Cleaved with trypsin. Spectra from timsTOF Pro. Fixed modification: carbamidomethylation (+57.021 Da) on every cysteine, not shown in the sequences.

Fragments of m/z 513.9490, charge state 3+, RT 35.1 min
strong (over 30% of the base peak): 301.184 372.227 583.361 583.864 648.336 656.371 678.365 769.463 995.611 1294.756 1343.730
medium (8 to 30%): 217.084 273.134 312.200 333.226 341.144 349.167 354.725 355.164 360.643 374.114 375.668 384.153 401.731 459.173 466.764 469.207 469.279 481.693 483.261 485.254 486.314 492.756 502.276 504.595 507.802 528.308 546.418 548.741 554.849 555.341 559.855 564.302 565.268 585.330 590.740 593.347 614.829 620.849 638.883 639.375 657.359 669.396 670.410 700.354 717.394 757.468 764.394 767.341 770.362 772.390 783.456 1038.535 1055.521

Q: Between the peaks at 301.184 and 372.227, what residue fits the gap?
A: The spacing comes out at 71.043. That corresponds to alanine (A), residue mass 71.037.

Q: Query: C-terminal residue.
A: Lysine (K).

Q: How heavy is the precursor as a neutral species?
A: First m/z − 1.00728, then × 3: 1538.825 Da.

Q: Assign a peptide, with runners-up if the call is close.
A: ALDLDDKIGNLAPGK (high, 99%)

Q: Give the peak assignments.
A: 301.18 [y_3]; 372.23 [y_4]; 459.17 [internal-DLDD]; 564.30 [y_11 2+]; 620.85 [y_12 2+]; 656.37 [y_7]; 678.37 [y_13 2+]; 769.46 [y_8]; 1055.52 [b_10]

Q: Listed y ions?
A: y3, y4, y7, y8, y11, y12 and y13.